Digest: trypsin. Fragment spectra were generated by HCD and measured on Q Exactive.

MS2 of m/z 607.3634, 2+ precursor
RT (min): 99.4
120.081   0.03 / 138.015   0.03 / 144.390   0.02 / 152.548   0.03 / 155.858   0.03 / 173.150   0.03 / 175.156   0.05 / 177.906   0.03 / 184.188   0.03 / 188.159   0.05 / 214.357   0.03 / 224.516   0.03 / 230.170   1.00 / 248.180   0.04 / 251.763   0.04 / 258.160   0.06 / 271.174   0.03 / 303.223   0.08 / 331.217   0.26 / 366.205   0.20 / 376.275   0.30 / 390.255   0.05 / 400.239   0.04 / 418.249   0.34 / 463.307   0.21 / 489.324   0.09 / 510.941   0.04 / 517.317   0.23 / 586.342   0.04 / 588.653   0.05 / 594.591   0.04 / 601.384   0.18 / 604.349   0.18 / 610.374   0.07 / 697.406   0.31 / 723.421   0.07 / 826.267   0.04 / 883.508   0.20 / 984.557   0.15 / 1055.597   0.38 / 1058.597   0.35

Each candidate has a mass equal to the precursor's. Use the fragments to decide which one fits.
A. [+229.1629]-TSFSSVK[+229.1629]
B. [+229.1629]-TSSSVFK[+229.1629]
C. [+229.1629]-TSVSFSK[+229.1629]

[+229.1629]-TSVSFSK[+229.1629], option C. How many b and y ions match? 4 for A, 4 for B and 9 for C.

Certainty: 99%
Identified fragments:
120.081 imm F
230.170 cleaved tag
303.223 a1
331.217 b1
376.275 y1
390.255 a2
400.239 b2-18
418.249 b2
463.307 y2
489.324 a3
517.317 b3
586.342 b4-18
604.349 b4
610.374 y3
697.406 y4
883.508 y6